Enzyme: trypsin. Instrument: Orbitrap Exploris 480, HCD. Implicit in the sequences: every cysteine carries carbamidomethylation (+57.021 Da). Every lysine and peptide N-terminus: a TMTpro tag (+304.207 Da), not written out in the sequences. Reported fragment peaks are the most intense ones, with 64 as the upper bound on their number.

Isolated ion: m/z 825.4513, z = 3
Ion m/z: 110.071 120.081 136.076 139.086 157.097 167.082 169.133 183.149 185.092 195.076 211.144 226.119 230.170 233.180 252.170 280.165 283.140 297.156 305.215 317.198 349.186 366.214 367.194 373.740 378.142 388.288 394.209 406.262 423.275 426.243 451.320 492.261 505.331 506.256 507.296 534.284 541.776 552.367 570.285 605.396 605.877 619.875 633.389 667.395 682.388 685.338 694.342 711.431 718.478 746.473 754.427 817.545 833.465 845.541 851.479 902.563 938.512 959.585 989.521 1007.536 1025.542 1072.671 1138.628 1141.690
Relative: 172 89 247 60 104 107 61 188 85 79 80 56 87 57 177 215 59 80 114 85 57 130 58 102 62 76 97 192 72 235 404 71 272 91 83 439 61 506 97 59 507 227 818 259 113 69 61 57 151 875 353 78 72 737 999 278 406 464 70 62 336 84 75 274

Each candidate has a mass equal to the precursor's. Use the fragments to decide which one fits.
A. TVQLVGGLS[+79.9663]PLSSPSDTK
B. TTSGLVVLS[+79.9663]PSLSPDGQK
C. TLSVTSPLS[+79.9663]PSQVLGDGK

Option A. Matching the b and y ions to the spectrum gives 17 for A, 2 for B and 2 for C.

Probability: 99%
Ions assigned:
- int. VG, 157.097
- int. SP-H2O, 167.082
- int. PL-CO, 183.149
- int. SP, 185.092
- int. PL, 211.144
- cleaved tag, 305.215
- int. LS[+79.9663]P, 378.142
- b1, 406.262
- y5(2+), 426.243
- y1, 451.320
- b2, 505.331
- y2, 552.367
- a3, 605.396
- b3, 633.389
- y3, 667.395
- a4, 718.478
- b4, 746.473
- y4, 754.427
- a5, 817.545
- y5-H2O, 833.465
- b5, 845.541
- y5, 851.479
- b6, 902.563
- y6, 938.512
- b7, 959.585
- y7-H2O, 1007.536
- y7, 1025.542
- b8, 1072.671
- y8, 1138.628
- b9-H3PO4, 1141.690